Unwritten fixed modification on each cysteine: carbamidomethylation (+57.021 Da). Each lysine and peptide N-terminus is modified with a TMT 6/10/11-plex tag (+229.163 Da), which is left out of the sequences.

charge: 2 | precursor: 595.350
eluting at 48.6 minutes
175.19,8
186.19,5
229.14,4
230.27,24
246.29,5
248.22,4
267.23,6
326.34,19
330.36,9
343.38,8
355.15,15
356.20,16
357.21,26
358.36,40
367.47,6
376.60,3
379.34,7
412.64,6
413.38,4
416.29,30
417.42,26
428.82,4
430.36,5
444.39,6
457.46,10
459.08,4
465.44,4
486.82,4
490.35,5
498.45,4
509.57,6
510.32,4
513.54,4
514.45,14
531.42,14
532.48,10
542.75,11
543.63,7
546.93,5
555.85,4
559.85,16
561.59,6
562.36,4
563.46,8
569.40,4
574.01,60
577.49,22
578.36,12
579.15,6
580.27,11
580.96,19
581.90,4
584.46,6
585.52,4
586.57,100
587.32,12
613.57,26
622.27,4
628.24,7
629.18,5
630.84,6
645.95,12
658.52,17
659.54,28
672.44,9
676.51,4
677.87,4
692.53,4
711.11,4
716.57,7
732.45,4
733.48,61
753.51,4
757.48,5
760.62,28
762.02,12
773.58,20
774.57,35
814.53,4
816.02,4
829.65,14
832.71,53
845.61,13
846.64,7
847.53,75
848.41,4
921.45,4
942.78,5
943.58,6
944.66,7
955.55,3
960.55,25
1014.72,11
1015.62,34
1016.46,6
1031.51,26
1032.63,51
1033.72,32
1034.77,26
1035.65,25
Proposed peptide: QVGVFSPAR (confident)
Elemental formula: C51[13C]4H89N14[15N]O14
Matched intensity: 43%
From protein: [F-actin]-monooxygenase MICAL3 (Mical3, Q8CJ19)
Residues: 1162-1170
Neutral mass: 1188.685 Da
Assigned peaks:
- precursor-H2O++, 586.57
- b6, 847.53
- y7, 733.48
- y8, 832.71
- b1, 358.36
- b8, 1015.62
- y6-NH3, 659.54
- b5, 760.62
- b4, 613.57
- y5, 577.49
- y3-NH3, 326.34
- y6-H2O, 658.52
- b3, 514.45
- b6-H2O, 829.65
- b2, 457.46
- a1, 330.36
- y3, 343.38
- y1, 175.19
- b7, 944.66
- y7-NH3, 716.57
- b8 M+1, 1016.46
- y2, 246.29
- y4, 430.36
- y6, 676.51
- y4-NH3, 413.38
- b6 M+1, 848.41
- y8-H2O, 814.53

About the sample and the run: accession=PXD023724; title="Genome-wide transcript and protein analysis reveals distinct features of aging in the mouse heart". Biological source: Mus musculus. Conditions of this sample: strain: Diversity Outbred; material: heart; mixed in run: 10 mice of ages 6, 12 and 18 months, both sexes. Enzyme used for proteolysis: trypsin. Instrument used: Orbitrap Fusion. Fragmentation used: CID. Low-resolution MS/MS; allow 0.5 m/z on fragment masses.